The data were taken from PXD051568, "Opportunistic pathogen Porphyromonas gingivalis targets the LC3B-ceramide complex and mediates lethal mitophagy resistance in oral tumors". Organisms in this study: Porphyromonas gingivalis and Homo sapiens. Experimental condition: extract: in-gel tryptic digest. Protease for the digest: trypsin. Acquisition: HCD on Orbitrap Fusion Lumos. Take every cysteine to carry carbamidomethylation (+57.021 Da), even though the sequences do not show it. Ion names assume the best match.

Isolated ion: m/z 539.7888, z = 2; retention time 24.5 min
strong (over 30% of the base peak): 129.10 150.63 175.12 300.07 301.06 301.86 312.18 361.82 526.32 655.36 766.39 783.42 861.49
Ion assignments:
m/z 175.12: y1
m/z 312.18: y2
m/z 526.32: y4
m/z 655.36: y5
m/z 783.42: y6
m/z 766.39: y6-NH3
Sequence: [Gln->pyro-Glu]-QALQETLHR (99%)
Modifications: cyclisation to pyroglutamate on the N-terminus
Molecular formula: C46H75N15O15
Calculated monoisotopic mass: 1077.5567 Da
Source protein: Unconventional myosin-IXb (MYO9B, Q13459)
Position in protein: 946-954
Species: Homo sapiens
Order taken from the database: Q1-L3, T6-L7